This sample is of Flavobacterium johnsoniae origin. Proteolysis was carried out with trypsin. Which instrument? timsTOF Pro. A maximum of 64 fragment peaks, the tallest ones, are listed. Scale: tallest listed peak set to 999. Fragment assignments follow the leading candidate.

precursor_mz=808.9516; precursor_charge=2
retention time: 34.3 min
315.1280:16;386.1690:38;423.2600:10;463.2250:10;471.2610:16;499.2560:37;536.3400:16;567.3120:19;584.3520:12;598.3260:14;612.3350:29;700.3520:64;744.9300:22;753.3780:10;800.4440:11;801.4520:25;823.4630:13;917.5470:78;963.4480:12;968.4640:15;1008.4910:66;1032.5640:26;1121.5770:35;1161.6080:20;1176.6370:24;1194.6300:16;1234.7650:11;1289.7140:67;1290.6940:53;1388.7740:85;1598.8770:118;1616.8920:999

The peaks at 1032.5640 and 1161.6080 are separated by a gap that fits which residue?
The gap equals 129.0440 and corresponds to glutamate (E), which has a residue mass of 129.0426.

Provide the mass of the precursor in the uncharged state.
In daltons, 1615.889, from (m/z − 1.00728) × 2.

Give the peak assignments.
mz,ion
423.2600,y3 +YLK
536.3400,y4 +L
917.5470,y8
1032.5640,y9 +D
1161.6080,y10 +E
1289.7140,y11 +K
1388.7740,y12 +V
700.3520,b6
968.4640,b9 +PNG
1194.6300,b11 +IL
567.3120,b5-H2O
1176.6370,b11-H2O
800.4440,precursor-NH3++
1616.8920,precursor

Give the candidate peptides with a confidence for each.
EVVKEDPNGILYLK 99%

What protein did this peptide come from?
Cytochrome c-type biogenesis protein CcsB (SAMN05444388_11031, A0A1M5SLW5), residues 178 to 191.